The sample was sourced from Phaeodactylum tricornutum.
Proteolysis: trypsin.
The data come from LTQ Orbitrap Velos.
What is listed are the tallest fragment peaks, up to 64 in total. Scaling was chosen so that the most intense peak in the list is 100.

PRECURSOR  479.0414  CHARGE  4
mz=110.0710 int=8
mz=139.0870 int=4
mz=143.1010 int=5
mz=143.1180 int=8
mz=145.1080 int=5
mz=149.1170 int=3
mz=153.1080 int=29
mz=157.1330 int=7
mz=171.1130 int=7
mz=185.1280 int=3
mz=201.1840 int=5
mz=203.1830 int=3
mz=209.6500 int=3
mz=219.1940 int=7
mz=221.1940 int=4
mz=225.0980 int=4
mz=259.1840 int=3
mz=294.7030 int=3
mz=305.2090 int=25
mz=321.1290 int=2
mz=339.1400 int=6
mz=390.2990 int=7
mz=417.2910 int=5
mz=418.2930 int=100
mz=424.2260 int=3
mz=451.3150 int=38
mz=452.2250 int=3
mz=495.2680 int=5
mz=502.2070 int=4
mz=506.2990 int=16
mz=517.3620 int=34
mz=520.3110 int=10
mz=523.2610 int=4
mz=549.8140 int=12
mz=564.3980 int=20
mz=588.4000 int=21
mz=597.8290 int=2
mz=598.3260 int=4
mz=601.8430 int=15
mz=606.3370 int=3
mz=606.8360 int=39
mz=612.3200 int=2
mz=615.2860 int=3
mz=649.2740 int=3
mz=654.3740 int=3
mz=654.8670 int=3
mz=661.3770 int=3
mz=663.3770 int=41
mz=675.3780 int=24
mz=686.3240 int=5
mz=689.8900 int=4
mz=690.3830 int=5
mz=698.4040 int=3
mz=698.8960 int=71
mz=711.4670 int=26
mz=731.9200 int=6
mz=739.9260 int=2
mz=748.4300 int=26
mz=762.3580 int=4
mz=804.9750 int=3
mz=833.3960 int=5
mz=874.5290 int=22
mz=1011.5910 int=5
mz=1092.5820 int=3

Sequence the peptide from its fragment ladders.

Precursor: m/z 479.0414; charge: 4+; neutral mass: 1912.136 Da.

y series, reading in from the C-terminus, initial value water plus a proton (19.018):
y1 451.3150: +432.2972 = K(+304.21)
y2 564.3980: +113.0830 = L/I
y3 711.4670: +147.0690 = F
y4 874.5290: +163.0620 = Y
y5 1011.5910: +137.0620 = H
Last y -> MH+ (whole peptide): 901.55 = an unassigned stretch

b fragments, read from the N-terminus, starting with one proton (1.007):
b1 418.2930: +417.2857 = L/I with the terminal +304.21
b2 517.3620: +99.0690 = V
b3 588.4000: +71.0380 = A

b 588.4000 plus y 1011.5910 differs from the neutral mass plus two protons by 314.16 = an unassigned stretch

Together the steps give [iTRAQ8plex]-LVA{314.16}HYFLK[iTRAQ8plex], with each open stretch written as its mass. Read L as L or I.

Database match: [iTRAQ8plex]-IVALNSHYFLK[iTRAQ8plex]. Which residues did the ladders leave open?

- LNS: calculated 314.159, observed 314.16
Total: 1912.140 Da calculated, 1912.136 Da from the precursor.

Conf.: 0.99
Ions assigned: 110.0710 [imm H]; 143.1180 [int VA-CO]; 157.1330 [int AL-CO]; 171.1130 [int VA]; 185.1280 [int AL]; 225.0980 [int SH]; 305.2090 [intact tag]; 321.1290 [int NSH-H2O]; 339.1400 [int NSH]; 390.2990 [a1]; 418.2930 [b1]; 451.3150 [y1]; 452.2250 [int LNSH]; 506.2990 [y5²⁺]; 517.3620 [b2]; 520.3110 [b7²⁺]; 549.8140 [y6²⁺]; 564.3980 [y2]; 588.4000 [b3]; 597.8290 [y7-H2O²⁺]; 598.3260 [y7-NH3²⁺]; 601.8430 [b8²⁺]; 606.8360 [y7²⁺]; 654.3740 [y8-H2O²⁺]; 654.8670 [y8-NH3²⁺]; 663.3770 [y8²⁺]; 675.3780 [b9²⁺]; 689.8900 [y9-H2O²⁺]; 690.3830 [y9-NH3²⁺]; 698.8960 [y9²⁺]; 711.4670 [y3]; 731.9200 [b10²⁺]; 748.4300 [y10²⁺]; 874.5290 [y4]; 1011.5910 [y5]